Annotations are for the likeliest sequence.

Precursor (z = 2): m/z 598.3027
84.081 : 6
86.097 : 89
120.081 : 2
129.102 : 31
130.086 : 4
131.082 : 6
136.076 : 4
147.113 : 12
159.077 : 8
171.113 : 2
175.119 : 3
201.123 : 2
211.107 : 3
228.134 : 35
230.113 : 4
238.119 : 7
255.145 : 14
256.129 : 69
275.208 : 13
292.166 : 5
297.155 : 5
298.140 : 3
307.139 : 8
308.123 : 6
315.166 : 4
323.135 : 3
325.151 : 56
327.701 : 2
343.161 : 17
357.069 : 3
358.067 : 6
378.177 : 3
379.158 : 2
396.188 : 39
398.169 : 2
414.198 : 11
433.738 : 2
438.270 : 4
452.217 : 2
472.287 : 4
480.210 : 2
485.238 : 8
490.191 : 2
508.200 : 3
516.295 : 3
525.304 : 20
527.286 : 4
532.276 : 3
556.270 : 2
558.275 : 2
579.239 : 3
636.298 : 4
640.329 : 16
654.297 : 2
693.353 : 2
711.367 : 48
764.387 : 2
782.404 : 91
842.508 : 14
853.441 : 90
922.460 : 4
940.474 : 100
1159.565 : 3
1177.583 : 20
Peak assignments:
147.11	y1+
275.21	y2+
438.27	y3+
525.30	y4+
640.33	y5+
711.37	y6+
782.40	y7+
853.44	y8+
940.47	y9+
527.29	y10++
256.13	b2+
343.16	b3+
414.20	b4+
485.24	b5+
556.27	b6+
129.10	y1-H2O+
130.09	y1-NH3+
693.35	y6-H2O+
764.39	y7-H2O+
922.46	y9-H2O+
238.12	b2-H2O+
325.15	b3-H2O+
396.19	b4-H2O+
228.13	a2+
315.17	a3+
131.08	int. SA-CO
159.08	int. SA
201.12	int. LS
230.11	int. SAA
292.17	int. YK
84.08	immonium K-NH3
86.10	immonium L/I
136.08	immonium Y
Best hit: [Formyl]-NLSAAADSYKK [fairly confident]
Modifications: formylation on the N-terminus | Formula: C51H82N14O19 | Monoisotopic mass: 1194.5881 Da | Precursor mass error: +2.3 ppm | Share of listed intensity explained: 86% | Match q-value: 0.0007 | Measured neutral mass: 1194.591 Da | Order not shown by the fragments: none

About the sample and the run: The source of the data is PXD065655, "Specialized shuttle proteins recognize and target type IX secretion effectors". Sampled organism(s): Flavobacterium johnsoniae. Experimental condition: strain: CJ1827 (streptomycin-resistant derivative of ATCC 17061); material: cell lysate; medium: Casitone Yeast Extract (CYE); extract: anti-GFP co-immunoprecipitation after DSSO cross-linking. Proteolytic enzyme: trypsin. Instrument | Q Exactive Plus. Peaks come from MaxQuant's processed lists, in which most multiply charged fragments are given as 1+.